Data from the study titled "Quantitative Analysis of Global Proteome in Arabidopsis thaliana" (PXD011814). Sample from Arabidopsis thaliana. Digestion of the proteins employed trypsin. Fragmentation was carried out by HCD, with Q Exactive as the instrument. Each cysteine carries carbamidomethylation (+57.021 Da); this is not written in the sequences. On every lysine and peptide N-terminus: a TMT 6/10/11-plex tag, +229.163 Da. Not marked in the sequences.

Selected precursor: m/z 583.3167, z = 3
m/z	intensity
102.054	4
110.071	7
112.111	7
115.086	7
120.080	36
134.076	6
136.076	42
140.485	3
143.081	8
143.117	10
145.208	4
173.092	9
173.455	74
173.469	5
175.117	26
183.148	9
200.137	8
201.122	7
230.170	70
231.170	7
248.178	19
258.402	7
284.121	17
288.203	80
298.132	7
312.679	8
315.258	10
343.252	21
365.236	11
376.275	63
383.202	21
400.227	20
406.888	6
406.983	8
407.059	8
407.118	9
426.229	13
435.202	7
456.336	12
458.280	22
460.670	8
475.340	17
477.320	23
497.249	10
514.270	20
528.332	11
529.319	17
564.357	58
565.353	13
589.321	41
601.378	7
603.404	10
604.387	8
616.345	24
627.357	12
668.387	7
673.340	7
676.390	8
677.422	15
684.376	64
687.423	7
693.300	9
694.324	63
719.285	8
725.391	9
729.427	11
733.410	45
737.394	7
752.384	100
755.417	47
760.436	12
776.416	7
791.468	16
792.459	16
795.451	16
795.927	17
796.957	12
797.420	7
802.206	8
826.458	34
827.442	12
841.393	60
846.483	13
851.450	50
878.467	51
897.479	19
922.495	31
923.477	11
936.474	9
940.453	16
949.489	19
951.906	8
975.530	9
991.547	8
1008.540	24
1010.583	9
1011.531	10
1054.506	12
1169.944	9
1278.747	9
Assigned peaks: 175.117 y_1 | 400.227 y_3 | 514.270 y_4 | 627.357 y_5 | 684.376 y_6 | 755.417 y_7 | 826.458 y_8 | 897.479 y_9 | 343.252 b_1 | 458.280 b_2 | 589.321 b_3 | 752.384 b_4 | 851.450 b_5 | 922.495 b_6 | 383.202 y_3-NH3 | 497.249 y_4-NH3 | 975.530 b_7-H2O | 315.258 a_1 | 136.076 imm. Y | 230.170 intact tag
Best match: LDMYVAAAGINPQR
Confidence: 0.99
Lower-ranked matches: nothing close
Modifications: only the fixed ones | Molecular formula: C74[13C]4H127N20[15N]O22S | Calculated mass: 1746.9290 Da | Precursor error: -0.4 ppm | Bonds covered: 12 of 13 | Neutral mass: 1746.928 Da | Order not fixed by the main ion series: P12-Q13